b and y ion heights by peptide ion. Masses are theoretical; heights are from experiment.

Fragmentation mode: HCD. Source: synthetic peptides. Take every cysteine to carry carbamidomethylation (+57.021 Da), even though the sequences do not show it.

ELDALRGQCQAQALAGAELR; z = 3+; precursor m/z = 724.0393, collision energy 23
175.119	3	y1
243.134	9	b2
288.203	7	y2
358.161	4	b3
365.216	5	y7^2+
400.735	3	y8^2+
417.246	7	y3
429.198	4	b4
464.764	8	y9^2+
488.283	11	y4
500.283	3	y10^2+
522.251	4	b9^2+
542.282	3	b5
545.304	100	y5
564.312	2	y11^2+
586.280	16	b10^2+
616.341	99	y6
621.798	33	b11^2+
644.327	9	y12^2+
685.828	46	b12^2+
698.383	9	b6
708.357	2	y13^2+
721.346	99	b13^2+
729.425	76	y7
736.867	3	y14^2+
755.405	3	b7
777.888	27	b14^2+
800.462	69	y8
813.407	20	b15^2+
814.918	10	y15^2+
841.918	4	b16^2+
871.460	8	y16^2+
883.463	10	b8
906.979	8	y17^2+
928.521	38	y9
964.492	30	y18^2+
999.558	16	y10
1043.494	5	b9
1127.617	3	y11
1171.552	5	b10
1242.590	11	b11
1370.648	2	b12
1441.685	2	b13

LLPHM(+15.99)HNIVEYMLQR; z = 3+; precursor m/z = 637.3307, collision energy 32
175.119	25	y1
227.175	25	b2
303.178	8	y2
373.194	3	b6^2+
416.262	21	y3
420.208	2	y6^2+
430.216	32	b7^2+
486.758	16	b8^2+
547.302	32	y4
600.813	4	b10^2+
651.835	3	y10^2+
682.345	8	b11^2+
710.365	61	y5
725.352	9	y11^2+
793.882	11	y12^2+
804.407	4	b13^2+
839.408	100	y6
842.408	53	y13^2+
898.950	3	y14^2+
938.476	77	y7
972.508	3	b8
1051.560	15	y8
1165.603	11	y9
1302.662	13	y10
1449.698	3	y11

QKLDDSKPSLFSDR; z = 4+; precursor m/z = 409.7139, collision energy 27
175.119	21	y1
189.093	2	y3^2+
262.627	13	y4^2+
290.146	11	y2
370.245	2	b3
377.178	100	y3
411.211	7	y7^2+
475.259	2	y8^2+
500.259	2	b9^2+
503.263	2	y13^3+
518.775	3	y9^2+
524.246	51	y4
556.801	6	b10^2+
576.288	3	y10^2+
600.299	3	b5
633.802	4	y11^2+
637.330	4	y5
687.331	4	b6
690.344	4	y12^2+
724.362	4	y6
815.426	1	b7
821.415	13	y7

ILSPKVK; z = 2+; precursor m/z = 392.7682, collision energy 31
147.113	5	y1
227.175	27	b2
236.168	3	y4^2+
246.181	13	y2
279.684	6	y5^2+
374.276	16	y3
471.329	46	y4
558.361	100	y5
671.445	48	y6